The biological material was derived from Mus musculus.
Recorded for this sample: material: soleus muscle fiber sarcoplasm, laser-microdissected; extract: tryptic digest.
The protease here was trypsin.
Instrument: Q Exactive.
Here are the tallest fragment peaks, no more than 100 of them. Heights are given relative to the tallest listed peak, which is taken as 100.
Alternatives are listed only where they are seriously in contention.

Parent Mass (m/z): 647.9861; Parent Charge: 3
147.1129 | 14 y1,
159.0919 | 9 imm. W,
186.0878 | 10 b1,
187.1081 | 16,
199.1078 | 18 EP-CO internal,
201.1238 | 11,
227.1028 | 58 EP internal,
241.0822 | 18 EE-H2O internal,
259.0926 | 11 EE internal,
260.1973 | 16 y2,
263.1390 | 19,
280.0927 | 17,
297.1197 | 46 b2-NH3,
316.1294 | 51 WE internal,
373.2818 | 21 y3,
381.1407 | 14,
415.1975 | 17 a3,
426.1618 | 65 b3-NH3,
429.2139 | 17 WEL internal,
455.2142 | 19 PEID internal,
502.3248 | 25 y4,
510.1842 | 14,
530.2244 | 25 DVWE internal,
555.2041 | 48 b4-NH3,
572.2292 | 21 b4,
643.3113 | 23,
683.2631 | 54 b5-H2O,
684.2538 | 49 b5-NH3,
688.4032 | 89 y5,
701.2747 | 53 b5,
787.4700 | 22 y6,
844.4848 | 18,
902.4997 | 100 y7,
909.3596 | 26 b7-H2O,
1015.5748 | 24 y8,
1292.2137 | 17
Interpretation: (cam)-QQEEEPEIDVWELLK
Chance of being right: 70%